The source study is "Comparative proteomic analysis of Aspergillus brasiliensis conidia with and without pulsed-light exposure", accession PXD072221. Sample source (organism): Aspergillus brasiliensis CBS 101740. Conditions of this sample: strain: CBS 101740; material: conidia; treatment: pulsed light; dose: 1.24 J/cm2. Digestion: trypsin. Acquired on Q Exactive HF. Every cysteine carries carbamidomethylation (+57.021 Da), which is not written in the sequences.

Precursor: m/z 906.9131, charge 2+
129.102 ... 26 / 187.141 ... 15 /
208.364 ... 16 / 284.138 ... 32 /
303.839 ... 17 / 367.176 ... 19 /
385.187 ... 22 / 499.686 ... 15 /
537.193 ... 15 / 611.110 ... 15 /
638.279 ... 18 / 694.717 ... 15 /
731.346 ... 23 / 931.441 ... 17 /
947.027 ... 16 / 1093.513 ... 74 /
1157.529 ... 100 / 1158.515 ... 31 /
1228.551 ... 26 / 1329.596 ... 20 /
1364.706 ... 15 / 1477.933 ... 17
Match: AEPWTAPEEAPSPM[Oxidation]AGR
Probability: 90%
Theoretical neutral mass: 1811.8148 Da
Mass error: -1.8 ppm
Share of listed intensity explained: 43%
Cleavages seen: 5 of 16
Protein match: DUF6987 domain-containing protein (ASPBRDRAFT_130294, A0A1L9UDQ2)
Position in protein: 728-744
Precursor neutral mass: 1811.812 Da
Order not shown by the fragments: A1-W4, P7-E8, E9-A10, P11-R17
Peak assignments:
367.176 internal PWT-H2O
385.187 internal PWT
638.279 b6-H2O
731.346 y7
931.441 y9
1157.529 y11
1228.551 y12
1329.596 y13